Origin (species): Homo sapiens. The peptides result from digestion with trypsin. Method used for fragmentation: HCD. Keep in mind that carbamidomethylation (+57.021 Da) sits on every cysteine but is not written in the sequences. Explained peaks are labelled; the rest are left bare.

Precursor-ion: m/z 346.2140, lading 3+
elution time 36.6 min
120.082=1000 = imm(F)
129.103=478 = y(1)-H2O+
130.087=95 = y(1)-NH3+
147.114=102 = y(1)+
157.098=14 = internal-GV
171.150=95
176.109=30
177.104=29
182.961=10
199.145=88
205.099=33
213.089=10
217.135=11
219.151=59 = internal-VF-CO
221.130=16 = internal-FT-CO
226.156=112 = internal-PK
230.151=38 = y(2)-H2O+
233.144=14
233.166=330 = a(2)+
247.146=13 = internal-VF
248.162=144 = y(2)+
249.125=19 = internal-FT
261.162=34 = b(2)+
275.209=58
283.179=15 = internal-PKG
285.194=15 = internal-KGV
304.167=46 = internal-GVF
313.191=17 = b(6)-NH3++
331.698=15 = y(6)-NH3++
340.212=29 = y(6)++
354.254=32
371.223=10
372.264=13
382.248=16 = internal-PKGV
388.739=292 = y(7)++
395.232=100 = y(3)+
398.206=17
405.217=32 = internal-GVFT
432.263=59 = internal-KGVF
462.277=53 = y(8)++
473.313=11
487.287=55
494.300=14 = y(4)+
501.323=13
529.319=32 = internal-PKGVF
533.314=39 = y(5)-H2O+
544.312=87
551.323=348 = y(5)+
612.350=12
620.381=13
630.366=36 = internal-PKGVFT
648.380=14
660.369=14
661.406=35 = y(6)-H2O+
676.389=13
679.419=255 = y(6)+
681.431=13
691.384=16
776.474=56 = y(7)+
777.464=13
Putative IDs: {"LFPKGVFTK": 0.99}
PTMs: none
Molecular formula: C52H81N11O11
Precursor error: +8.2 ppm
Explained intensity: 85%
Species: Homo sapiens
Measured neutral mass: 1035.620 Da